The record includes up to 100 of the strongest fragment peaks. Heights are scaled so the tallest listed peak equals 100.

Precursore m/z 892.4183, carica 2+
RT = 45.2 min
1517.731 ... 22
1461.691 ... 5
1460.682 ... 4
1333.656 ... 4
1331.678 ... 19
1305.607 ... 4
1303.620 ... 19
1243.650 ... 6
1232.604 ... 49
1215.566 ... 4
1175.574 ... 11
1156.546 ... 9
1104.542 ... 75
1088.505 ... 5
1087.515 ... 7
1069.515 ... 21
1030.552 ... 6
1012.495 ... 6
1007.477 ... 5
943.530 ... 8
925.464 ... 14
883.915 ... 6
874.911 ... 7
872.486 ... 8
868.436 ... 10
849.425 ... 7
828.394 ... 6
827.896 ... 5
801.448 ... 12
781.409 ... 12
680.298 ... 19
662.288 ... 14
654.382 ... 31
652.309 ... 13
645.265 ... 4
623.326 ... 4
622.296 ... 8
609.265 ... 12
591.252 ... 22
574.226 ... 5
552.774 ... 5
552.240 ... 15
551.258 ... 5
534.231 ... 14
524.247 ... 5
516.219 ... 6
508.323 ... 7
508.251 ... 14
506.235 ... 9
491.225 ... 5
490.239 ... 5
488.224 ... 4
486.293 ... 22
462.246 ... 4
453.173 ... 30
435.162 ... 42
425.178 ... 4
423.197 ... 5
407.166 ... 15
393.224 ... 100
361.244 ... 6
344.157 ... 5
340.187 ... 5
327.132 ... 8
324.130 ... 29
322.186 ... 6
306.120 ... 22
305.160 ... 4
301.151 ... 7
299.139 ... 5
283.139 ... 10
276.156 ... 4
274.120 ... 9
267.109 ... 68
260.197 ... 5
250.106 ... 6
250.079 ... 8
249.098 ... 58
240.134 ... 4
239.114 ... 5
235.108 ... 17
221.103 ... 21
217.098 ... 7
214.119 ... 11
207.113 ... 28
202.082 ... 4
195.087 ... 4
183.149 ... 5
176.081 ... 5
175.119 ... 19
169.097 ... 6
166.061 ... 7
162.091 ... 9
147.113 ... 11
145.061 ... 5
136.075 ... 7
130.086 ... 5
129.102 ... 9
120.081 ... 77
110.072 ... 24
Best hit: EHGEVGAPSANLNN[Deamidated]AFR (prob. 0.99)
PTMs: deamidation on N14; Taxon: Drosophila melanogaster; Observed mass: 1782.822 Da; Residues the ladder does not order: S9-A10, N11-L12
Identified fragments:
110.07,imm. H
120.08,imm. F
169.10,internal AP
175.12,y1
195.09,internal HG
239.11,a2
249.10,b2-H2O
267.11,b2
305.16,y2-NH3
306.12,b3-H2O
322.19,y2
324.13,b3
393.22,y3
423.20,internal HGEV
425.18,a4
435.16,b4-H2O
453.17,b4
490.24,y4-H2O
491.23,y4-NH3
508.25,y4
524.25,a5
534.23,b5-H2O
552.24,b5
552.77,y10++
591.25,b6-H2O
609.27,b6
622.30,y5
652.31,a7
662.29,b7-H2O
680.30,b7
827.90,y16++
828.39,y16++ isotope
849.43,y7
883.92,parent-NH3++
1007.48,y9
1087.52,y10-NH3
1104.54,y10
1175.57,y11
1215.57,y12-NH3
1232.60,y12
1331.68,y13
1517.73,y15

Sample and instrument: The specimen is from Drosophila melanogaster. Digestion protease: trypsin. Mass spectrometer Q Exactive, fragmentation HCD.